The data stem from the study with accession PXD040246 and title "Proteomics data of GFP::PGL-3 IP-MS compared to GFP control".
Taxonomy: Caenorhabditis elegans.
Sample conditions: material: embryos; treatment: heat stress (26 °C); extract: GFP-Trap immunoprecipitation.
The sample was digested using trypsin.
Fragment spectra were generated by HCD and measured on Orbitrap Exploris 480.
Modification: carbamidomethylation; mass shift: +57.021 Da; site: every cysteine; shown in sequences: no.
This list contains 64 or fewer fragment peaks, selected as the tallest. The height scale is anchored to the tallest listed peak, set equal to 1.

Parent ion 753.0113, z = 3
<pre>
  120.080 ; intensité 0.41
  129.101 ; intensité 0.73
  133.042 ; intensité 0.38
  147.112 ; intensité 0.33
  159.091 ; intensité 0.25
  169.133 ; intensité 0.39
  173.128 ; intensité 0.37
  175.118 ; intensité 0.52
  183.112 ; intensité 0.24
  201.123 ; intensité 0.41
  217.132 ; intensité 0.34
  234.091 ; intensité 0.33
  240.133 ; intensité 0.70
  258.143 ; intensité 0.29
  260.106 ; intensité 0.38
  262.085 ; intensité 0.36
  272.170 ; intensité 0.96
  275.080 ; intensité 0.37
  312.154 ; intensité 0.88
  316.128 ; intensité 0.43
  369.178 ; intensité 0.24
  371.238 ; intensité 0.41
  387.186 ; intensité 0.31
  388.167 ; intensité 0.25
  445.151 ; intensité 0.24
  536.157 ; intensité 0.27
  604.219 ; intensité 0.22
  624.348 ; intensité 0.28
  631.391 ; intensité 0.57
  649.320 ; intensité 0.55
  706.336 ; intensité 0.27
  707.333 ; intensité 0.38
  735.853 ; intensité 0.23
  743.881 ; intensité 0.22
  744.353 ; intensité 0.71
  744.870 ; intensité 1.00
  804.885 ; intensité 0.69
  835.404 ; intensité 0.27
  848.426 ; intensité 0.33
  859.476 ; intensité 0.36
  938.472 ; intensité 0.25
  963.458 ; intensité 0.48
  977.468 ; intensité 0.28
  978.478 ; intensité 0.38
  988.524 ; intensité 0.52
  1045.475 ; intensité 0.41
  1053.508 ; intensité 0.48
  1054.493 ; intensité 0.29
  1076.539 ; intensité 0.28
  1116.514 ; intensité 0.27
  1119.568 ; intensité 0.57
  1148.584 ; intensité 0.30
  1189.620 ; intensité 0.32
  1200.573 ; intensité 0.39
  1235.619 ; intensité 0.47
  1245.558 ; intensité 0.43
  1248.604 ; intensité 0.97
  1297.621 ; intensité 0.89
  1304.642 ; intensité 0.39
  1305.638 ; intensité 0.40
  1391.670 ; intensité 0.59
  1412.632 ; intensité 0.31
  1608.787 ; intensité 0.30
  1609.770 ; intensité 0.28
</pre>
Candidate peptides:
1) CTNCLPVDPFDEEYLKEK - 0.99
Mods: only the fixed ones
Monoisotopic mass: 2256.0079 Da
Cleavages seen: 9 of 17
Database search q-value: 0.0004
Order taken from the database: C1-T2, N3-C4, P6-V7, E12-E17
Fragment annotation:
y1: 147.112
y7: 938.472
y8: 1053.508
y9: 1200.573
y10: 1297.621
y10++: 649.320
y11: 1412.632
y13: 1608.787
y13++: 804.885
b2: 262.085
b4: 536.157
y1-H2O: 129.101
y2-H2O: 258.143
a1: 133.042
a2: 234.091
int PVD: 312.154
imm F: 120.080